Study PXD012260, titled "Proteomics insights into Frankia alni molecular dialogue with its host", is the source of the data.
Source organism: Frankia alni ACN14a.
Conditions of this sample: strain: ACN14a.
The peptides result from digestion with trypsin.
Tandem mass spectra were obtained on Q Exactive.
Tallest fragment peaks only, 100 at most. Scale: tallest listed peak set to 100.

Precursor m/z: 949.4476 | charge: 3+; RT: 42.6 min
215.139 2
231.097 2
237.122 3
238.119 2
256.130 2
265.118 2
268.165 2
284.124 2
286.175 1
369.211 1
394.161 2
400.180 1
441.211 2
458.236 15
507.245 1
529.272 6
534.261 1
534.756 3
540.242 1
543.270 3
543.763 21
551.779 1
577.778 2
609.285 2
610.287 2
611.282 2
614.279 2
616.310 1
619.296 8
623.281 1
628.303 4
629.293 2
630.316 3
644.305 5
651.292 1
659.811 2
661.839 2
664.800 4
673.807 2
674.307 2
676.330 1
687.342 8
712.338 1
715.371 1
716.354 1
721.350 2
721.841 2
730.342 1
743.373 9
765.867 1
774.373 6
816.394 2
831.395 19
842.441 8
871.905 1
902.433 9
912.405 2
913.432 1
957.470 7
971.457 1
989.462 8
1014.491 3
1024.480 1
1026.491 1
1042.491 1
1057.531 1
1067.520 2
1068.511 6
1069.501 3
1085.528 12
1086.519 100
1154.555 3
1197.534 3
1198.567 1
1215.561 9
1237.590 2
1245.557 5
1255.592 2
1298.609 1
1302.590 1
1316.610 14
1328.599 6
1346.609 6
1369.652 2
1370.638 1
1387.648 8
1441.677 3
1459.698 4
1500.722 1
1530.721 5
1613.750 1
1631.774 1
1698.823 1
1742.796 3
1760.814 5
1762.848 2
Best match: TYELHVVDGAC[Carbamidomethyl]TLATEPSAGSGTAPADR
Match confidence: near certain
PTMs: carbamidomethylation on C11; Molecular formula: C119H188N34O45S; Share of listed intensity explained: 86%; Backbone bonds with an ion: 23 of 27; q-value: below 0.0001; Protein: SCP2 domain-containing protein (FRAAL5608, Q0RE70); Protein positions: 77-104; Species: Frankia alni; Neutral mass: 2845.321 Da; Residues the ladder does not order: T1-Y2, P25-R28
Peak identities: 215.14 is internal TL; 231.10 is internal TE; 237.12 is a(2); 238.12 is internal PSA-18; 256.13 is internal PSA; 265.12 is b(2); 268.17 is internal TLA-18; 284.12 is internal PAD; 286.18 is internal TLA; 394.16 is b(3); 400.18 is internal PSAGS; 441.21 is y(4)-17; 458.24 is y(4); 507.25 is b(4); 529.27 is y(5); 534.26 is b(10)-18^2+; 534.76 is y(12)-18^2+; 543.27 is b(10)^2+; 543.76 is y(12)^2+; 614.28 is b(11)-18^2+; 616.31 is a(5); 623.28 is b(11)^2+; 630.32 is y(6); 644.31 is b(5); 664.80 is b(12)-18^2+; 673.81 is b(12)^2+; 674.31 is b(12)^2+ M+1; 687.34 is y(7); 721.35 is b(13)-18^2+; 730.34 is b(13)^2+; 743.37 is b(6); 765.87 is b(14)^2+; 774.37 is y(8); 816.39 is b(15)^2+; 831.40 is y(9); 842.44 is b(7); 871.91 is b(16)-18^2+; 902.43 is y(10); 957.47 is b(8); 971.46 is y(11)-18; 989.46 is y(11); 1014.49 is b(9); 1057.53 is a(10); 1067.52 is b(10)-18; 1068.51 is y(12)-18; 1069.50 is y(12)-17; 1085.53 is b(10); 1086.52 is y(12); 1215.56 is y(13); 1245.56 is b(11); 1298.61 is y(14)-18; 1316.61 is y(14); 1328.60 is b(12)-18; 1346.61 is b(12); 1387.65 is y(15); 1441.68 is b(13)-18; 1459.70 is b(13); 1500.72 is y(16); 1530.72 is b(14); 1613.75 is b(15)-18; 1631.77 is b(15); 1742.80 is b(16)-18; 1760.81 is b(16)